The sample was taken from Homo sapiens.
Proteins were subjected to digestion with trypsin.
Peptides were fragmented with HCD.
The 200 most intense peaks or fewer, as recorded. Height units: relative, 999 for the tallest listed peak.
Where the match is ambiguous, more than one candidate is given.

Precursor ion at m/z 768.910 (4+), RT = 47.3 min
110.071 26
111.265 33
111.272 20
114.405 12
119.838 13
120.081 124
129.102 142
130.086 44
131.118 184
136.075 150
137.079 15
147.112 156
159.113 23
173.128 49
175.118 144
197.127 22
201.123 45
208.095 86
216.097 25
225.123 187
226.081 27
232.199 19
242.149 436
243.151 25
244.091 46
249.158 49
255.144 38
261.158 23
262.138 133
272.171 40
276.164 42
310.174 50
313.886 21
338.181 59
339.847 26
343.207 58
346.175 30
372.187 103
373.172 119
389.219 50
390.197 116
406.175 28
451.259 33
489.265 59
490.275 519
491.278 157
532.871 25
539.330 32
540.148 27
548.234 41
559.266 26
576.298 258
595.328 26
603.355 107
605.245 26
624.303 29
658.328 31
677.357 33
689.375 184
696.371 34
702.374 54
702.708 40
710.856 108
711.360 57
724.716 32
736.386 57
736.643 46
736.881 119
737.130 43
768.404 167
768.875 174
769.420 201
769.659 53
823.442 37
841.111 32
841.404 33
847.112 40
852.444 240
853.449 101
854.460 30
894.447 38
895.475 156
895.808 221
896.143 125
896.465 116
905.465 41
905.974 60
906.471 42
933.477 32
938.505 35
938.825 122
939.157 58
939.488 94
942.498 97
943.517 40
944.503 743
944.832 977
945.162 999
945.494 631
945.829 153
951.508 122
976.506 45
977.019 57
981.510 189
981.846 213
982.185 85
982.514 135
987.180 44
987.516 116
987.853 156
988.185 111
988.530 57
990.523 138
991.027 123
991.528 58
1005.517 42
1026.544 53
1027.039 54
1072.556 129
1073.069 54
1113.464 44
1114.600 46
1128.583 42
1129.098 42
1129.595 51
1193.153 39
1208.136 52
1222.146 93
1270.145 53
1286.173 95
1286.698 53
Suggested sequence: IQFFAIEIARNREGYNKAVYISVQDK (0.99)
Monoisotopic mass: 3071.6193 Da
Bonds covered: 13 of 25
Taxon: Homo sapiens
Residues whose order the peaks leave open: F4-R10, N11-G14, Y15-A18
Peak identities: 120.081 is Imm-F | 129.102 is y1-18 | 130.086 is y1-17 | 136.075 is Imm-Y | 137.079 is Imm-Y 13C | 147.112 is y1 | 173.128 is internal-IS-28 | 201.123 is internal-IS | 216.097 is internal-QD-28 | 225.123 is b2-17 | 242.149 is b2 | 243.151 is b2 13C | 244.091 is internal-QD | 262.138 is y2 | 372.187 is b3-17 | 373.172 is y3-17 | 389.219 is b3 | 390.197 is y3 | 489.265 is y4 | 559.266 is y5-17 | 576.298 is y5 | 595.328 is b10(2+) | 689.375 is y6 | 823.442 is b14(2+) | 852.444 is y7 | 853.449 is y7 13C | 854.460 is y7 13C2 | 895.475 is y23(3+) | 895.808 is y23(3+) 13C | 896.143 is y23(3+) 13C2 | 896.465 is b15-17(2+) | 933.477 is y16-18(2+) | 942.498 is y16(2+) | 944.503 is y24(3+) | 944.832 is y24(3+) 13C | 945.162 is y24(3+) 13C2 | 945.494 is y24(3+) 13C3 | 951.508 is y8 | 987.180 is y25(3+) | 987.516 is y25(3+) 13C | 987.853 is y25(3+) 13C2 | 988.185 is y25(3+) 13C3 | 1005.517 is y9-17 | 1286.698 is b11-17